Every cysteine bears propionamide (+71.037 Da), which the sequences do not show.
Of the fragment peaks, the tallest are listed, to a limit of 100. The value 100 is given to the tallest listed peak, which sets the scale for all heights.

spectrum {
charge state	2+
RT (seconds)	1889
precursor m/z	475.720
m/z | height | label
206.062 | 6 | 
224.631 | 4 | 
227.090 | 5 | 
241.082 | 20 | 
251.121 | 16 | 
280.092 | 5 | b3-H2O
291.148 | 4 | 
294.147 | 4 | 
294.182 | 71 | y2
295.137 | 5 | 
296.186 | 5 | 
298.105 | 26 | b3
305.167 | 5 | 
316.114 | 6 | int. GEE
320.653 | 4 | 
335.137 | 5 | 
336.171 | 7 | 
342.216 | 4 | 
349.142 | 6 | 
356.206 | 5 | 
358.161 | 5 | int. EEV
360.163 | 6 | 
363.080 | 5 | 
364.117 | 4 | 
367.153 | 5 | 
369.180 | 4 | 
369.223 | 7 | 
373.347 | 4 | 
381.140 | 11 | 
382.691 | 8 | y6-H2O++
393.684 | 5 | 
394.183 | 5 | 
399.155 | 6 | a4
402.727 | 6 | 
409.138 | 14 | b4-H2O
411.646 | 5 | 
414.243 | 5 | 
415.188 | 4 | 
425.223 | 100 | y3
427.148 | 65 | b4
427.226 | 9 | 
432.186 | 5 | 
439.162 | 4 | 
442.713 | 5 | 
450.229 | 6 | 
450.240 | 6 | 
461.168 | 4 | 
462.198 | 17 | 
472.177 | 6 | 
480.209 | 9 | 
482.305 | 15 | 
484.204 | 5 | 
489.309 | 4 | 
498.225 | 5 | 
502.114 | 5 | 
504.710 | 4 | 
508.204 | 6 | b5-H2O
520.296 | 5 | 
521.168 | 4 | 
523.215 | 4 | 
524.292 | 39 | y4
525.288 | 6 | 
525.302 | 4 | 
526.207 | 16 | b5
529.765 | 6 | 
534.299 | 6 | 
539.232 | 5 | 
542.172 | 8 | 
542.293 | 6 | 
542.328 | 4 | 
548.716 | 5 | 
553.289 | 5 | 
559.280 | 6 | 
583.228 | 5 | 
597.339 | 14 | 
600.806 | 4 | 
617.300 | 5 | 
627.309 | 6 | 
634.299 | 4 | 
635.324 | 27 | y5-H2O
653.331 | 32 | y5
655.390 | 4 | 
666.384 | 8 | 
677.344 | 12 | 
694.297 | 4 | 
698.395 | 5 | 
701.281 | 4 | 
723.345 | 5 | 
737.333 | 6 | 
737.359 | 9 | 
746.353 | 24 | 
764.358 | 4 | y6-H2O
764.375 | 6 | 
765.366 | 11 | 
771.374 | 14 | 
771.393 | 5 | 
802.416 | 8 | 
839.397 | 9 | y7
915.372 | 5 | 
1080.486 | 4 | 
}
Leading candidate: [Glu->pyro-Glu]-EGEEVMFK
ID confidence: 85%
Competing matches: nothing close
Modified residues: cyclisation to pyroglutamate on the N-terminus | Chemical formula: C42H63N9O14S | Matched intensity: 45% | Cleavages seen: 5 of 7 | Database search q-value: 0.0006 | From protein: Cytoplasmic dynein 1 heavy chain 1 (DYNC1H1, Q14204) | Residues: 1680-1687 | Precursor neutral mass: 949.425 Da

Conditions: The sample originates from Homo sapiens. Conditions of this sample: material: cerebral cortex; clinical group: chronic traumatic encephalopathy; extract: sarkosyl-insoluble fraction. The enzyme used for digestion was trypsin. Spectrometer: timsTOF Pro.